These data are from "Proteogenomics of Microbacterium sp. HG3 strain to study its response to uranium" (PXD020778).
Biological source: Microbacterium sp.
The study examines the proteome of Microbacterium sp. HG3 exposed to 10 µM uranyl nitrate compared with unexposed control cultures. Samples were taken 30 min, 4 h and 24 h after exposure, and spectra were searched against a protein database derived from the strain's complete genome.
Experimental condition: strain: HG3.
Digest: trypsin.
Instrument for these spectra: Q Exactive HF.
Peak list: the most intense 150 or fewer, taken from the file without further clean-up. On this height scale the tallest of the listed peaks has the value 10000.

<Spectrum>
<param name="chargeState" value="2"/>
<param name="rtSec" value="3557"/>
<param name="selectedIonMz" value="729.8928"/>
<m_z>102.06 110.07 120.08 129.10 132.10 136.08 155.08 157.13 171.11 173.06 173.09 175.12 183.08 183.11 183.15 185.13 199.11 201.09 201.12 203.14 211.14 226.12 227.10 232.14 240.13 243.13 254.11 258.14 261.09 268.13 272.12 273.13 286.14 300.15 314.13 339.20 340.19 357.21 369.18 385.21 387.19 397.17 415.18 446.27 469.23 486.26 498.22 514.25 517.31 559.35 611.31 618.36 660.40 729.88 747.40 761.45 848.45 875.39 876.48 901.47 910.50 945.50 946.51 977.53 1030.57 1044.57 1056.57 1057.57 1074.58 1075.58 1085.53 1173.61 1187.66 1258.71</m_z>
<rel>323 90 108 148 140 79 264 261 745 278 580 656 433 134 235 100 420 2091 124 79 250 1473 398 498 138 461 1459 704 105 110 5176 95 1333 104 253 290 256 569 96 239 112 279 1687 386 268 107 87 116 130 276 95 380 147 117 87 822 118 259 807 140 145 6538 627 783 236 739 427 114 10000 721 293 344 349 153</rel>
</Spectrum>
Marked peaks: 175.12 -> y1, 232.14 -> y2, 446.27 -> y4, 559.35 -> y5, 660.40 -> y6, 761.45 -> y7, 876.48 -> y8, 977.53 -> y9, 1074.58 -> y10, 1187.66 -> y11, 1258.71 -> y12, 201.09 -> b2, 272.12 -> b3, 385.21 -> b4, 1056.57 -> y10-H2O, 183.08 -> b2-H2O, 254.11 -> b3-H2O, 102.06 -> a1, 173.09 -> a2, 357.21 -> a4, 157.13 -> internal AL-CO, 171.11 -> internal IG, 183.15 -> internal LP-CO, 185.13 -> internal AL, 199.11 -> internal PT, 211.14 -> internal LP, 314.13 -> internal PTD, 273.13 -> b3 M+1, 1057.57 -> y10-H2O M+1, 1075.58 -> y10 M+1
Assignment: EAALPTDTTITIGR
ID confidence: near certain
Calculated mass: 1457.7726 Da | Precursor error: -1.0 ppm | Share of listed intensity explained: 60% | Backbone bonds with an ion: 11 of 13 | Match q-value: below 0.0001 | Precursor neutral mass: 1457.771 Da
Probably co-isolated: DGLEVPTETGITAR, 2+, precursor 729.87. Ions: 173.06 -> b2, 286.14 -> b3, 415.18 -> b4, 514.25 -> b5, 517.31 -> y5, 618.36 -> y6, 747.40 -> y7, 848.45 -> y8, 945.50 -> y9, 1044.57 -> y10, 1173.61 -> y11